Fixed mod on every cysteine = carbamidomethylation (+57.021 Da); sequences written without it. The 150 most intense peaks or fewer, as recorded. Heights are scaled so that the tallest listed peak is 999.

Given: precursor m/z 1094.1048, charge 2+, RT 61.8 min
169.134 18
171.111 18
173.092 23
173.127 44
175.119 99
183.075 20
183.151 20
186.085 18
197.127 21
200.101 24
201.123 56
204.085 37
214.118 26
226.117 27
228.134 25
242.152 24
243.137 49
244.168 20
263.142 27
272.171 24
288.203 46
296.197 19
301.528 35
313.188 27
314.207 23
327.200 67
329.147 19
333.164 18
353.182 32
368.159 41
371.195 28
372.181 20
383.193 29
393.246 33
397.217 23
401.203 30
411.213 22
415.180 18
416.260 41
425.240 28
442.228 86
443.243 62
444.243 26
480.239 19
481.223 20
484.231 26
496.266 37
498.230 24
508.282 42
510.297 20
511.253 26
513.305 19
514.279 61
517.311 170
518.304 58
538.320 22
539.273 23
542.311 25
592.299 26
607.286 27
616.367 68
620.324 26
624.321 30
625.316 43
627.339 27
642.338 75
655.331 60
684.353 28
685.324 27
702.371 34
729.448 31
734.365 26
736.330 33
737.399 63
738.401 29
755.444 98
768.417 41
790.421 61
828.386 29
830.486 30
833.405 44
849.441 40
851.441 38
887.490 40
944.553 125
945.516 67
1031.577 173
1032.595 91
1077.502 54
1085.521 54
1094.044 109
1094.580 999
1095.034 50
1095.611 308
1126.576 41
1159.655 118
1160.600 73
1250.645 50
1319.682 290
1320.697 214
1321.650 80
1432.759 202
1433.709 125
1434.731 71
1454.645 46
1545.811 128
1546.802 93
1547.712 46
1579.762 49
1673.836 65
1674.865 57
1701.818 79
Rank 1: SLLEAQLLCQSGGTLVTQLR
Chance of being right: 0.99
Calculated monoisotopic mass: 2186.1729 Da
Precursor error: +10.1 ppm
Explained intensity: 36%
Cleavages seen: 16 of 19
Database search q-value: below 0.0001
Measured neutral mass: 2186.195 Da
Assignments:
m/z 173.127: a2
m/z 175.119: y1
m/z 201.123: b2
m/z 288.203: y2
m/z 296.197: b3-H2O
m/z 313.188: internal AQL
m/z 314.207: b3
m/z 329.147: internal EAQ
m/z 416.260: y3
m/z 425.240: b4-H2O
m/z 442.228: internal LEAQ
m/z 443.243: b4
m/z 444.243: b4+i
m/z 496.266: b5-H2O
m/z 514.279: b5
m/z 517.311: y4
m/z 616.367: y5
m/z 625.316: b6-NH3
m/z 642.338: b6
m/z 729.448: y6
m/z 755.444: b7
m/z 944.553: y9
m/z 1031.577: y10
m/z 1159.655: y11
m/z 1319.682: y12
m/z 1320.697: y12+i
m/z 1432.759: y13
m/z 1545.811: y14
m/z 1546.802: y14+i

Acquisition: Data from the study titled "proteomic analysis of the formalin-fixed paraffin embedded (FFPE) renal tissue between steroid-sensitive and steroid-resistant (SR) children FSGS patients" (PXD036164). The sample comes from Homo sapiens. Conditions of this sample: material: kidney biopsy, formalin-fixed paraffin-embedded; clinical group: focal segmental glomerulosclerosis (children). Digestion of the proteins employed trypsin. Note that the data were acquired on Q Exactive HF with HCD fragmentation.